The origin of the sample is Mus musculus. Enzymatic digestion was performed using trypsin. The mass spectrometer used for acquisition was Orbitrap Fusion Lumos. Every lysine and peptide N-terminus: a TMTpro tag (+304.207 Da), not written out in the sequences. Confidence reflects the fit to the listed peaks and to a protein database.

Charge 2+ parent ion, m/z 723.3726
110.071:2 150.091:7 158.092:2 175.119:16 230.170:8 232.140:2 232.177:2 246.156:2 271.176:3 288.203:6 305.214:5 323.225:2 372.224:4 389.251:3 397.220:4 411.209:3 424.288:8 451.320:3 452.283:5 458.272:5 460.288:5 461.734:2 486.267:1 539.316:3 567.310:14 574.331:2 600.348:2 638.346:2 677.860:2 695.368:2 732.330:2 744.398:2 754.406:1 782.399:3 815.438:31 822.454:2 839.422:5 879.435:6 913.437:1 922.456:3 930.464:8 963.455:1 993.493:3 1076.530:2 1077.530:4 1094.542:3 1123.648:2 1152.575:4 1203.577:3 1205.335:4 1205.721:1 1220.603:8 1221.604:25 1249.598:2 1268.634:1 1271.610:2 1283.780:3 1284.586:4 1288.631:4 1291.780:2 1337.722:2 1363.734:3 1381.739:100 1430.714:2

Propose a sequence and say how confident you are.
FDAGSGM[Oxidation]ATIR
Assignment confidence: confident

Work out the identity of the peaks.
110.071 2 ?
150.091 7 ?
158.092 2 y1-NH3
175.119 16 y1
230.170 8 ?
232.140 2 ?
232.177 2 ?
246.156 2 ?
271.176 3 y2-NH3
288.203 6 y2
305.214 5 whole tag
323.225 2 ?
372.224 4 y3-NH3
389.251 3 y3
397.220 4 ?
411.209 3 ?
424.288 8 a1
451.320 3 ?
452.283 5 b1
458.272 5 ?
460.288 5 y4
461.734 2 ?
486.267 1 ?
539.316 3 a2
567.310 14 b2
574.331 2 ?
600.348 2 y6-CH4SO
638.346 2 b3
677.860 2 ?
695.368 2 b4
732.330 2 ?
744.398 2 y8-CH4SO
754.406 1 a5
782.399 3 b5
815.438 31 y9-CH4SO
822.454 2 ?
839.422 5 b6
879.435 6 y9
913.437 1 ?
922.456 3 b7-CH4SO
930.464 8 y10-CH4SO
963.455 1 ?
993.493 3 b8-CH4SO
1076.530 2 ?
1077.530 4 ?
1094.542 3 b9-CH4SO
1123.648 2 ?
1152.575 4 ?
1203.577 3 ?
1205.335 4 ?
1205.721 1 ?
1220.603 8 ?
1221.604 25 ?
1249.598 2 ?
1268.634 1 ?
1271.610 2 ?
1283.780 3 ?
1284.586 4 ?
1288.631 4 ?
1291.780 2 ?
1337.722 2 ?
1363.734 3 ?
1381.739 100 ?
1430.714 2 ?

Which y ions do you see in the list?
y1, y2, y3, y4 and y9.

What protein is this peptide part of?
Basement membrane-specific heparan sulfate proteoglycan core protein (Hspg2, Q05793), residues 3055 to 3065.